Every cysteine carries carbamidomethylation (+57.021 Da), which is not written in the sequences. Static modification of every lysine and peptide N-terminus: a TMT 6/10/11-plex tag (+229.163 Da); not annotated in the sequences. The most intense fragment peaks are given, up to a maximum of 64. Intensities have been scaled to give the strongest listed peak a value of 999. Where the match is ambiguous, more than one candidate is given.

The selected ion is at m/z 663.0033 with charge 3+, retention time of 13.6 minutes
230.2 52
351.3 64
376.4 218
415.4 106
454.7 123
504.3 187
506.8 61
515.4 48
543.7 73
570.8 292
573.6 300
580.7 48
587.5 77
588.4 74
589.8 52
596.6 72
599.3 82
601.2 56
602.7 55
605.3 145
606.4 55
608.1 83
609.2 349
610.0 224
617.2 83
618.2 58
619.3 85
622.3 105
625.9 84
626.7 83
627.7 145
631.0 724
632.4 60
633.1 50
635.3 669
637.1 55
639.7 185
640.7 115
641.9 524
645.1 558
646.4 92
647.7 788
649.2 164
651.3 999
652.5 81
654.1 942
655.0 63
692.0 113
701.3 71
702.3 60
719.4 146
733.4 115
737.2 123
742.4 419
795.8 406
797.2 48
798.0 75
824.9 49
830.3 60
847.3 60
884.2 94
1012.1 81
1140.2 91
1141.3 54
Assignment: EYSQM(+15.99)QQQNTQK - very strong
Theoretical neutral mass: 1985.9882 Da
Intensity explained: 22%
Bond coverage: 8 of 11
Protein match: PHD finger protein 10 (PHF10, Q8WUB8)
Protein positions: 179-190
Precursor neutral mass: 1985.988 Da
Assigned peaks:
| m/z | ion |
|---|---|
| 376.4 | y1+ |
| 504.3 | y2+ |
| 605.3 | y3+ |
| 719.4 | y4+ |
| 847.3 | y5+ |
| 609.2 | b3+ |
| 737.2 | b4+ |
| 506.8 | b6++ |
| 570.8 | b7++ |
| 692.0 | b9++ |
| 742.4 | b10++ |
| 701.3 | y4-H2O+ |
| 830.3 | y5-NH3+ |
| 617.2 | y8-NH3++ or y8-H2O++ |
| 625.9 | y8++ or b8-H2O++ |
| 733.4 | y10++ or b10-H2O++ |
| 606.4 | y3+ iso1 |

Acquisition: organism=Homo sapiens. Sample conditions: run type: fraction series; material: hiPSC-derived pancreatic endocrine cells and adult pancreatic islets (mixed in TMT pool); extract: basic pH reversed-phase peptide fraction. Proteolysis: trypsin. MS2 spectra: CID, acquired on Orbitrap Fusion. Fragment masses are of low resolution, good to about 0.5 m/z.